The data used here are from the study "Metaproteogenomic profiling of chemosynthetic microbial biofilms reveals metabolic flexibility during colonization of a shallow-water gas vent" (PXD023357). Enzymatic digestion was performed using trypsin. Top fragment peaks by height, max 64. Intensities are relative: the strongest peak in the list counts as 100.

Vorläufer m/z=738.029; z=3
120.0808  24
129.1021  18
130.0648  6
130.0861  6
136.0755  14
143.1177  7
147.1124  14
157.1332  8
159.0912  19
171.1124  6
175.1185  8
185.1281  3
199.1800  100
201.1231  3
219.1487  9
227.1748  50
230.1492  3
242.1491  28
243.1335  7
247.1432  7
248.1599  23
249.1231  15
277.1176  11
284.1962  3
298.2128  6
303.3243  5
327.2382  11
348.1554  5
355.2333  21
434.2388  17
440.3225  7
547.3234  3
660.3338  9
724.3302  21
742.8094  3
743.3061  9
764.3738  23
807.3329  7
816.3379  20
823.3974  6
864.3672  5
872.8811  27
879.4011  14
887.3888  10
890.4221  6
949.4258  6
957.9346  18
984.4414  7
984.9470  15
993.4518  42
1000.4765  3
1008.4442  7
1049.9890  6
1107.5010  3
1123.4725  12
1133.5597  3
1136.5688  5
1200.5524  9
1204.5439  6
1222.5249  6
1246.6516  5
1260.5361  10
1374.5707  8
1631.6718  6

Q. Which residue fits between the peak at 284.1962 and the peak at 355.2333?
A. The match is alanine (A): gap 71.0371, residue mass 71.0371.

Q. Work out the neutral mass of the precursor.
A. 2211.065 Da = 3 × (m/z − 1.00728).

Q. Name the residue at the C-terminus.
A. The residue is lysine (K).

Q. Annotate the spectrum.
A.
m/z 147.1124: y1 +K
m/z 248.1599: y2 +T
m/z 434.2388: y3 +W
m/z 547.3234: y4 +I
m/z 764.3738: y6 +GC(cam)
m/z 879.4011: y7 +S(fo)
m/z 1008.4442: y8 +E
m/z 1123.4725: y9 +D
m/z 1260.5361: y10 +H
m/z 1374.5707: y11 +N
m/z 1631.6718: y13 +EQ
m/z 816.3379: y13^2
m/z 872.8811: y14^2 +I
m/z 1049.9890: y18^2
m/z 284.1962: b3 +LVA
m/z 355.2333: b4 +A
m/z 129.1021: y1-H2O
m/z 130.0861: y1-NH3
m/z 230.1492: y2-H2O
m/z 742.8094: y12-H2O^2
m/z 743.3061: y12-NH3^2
m/z 807.3329: y13-H2O^2
m/z 864.3672: y14-NH3^2
m/z 327.2382: a4
m/z 242.1491: internal-VAA
m/z 298.2128: internal-AII
m/z 159.0912: immonium W

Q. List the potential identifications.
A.
  LVAAIIEQNHDES(fo)GC(cam)IWTK (90%)

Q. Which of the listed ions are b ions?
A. b3 and b4.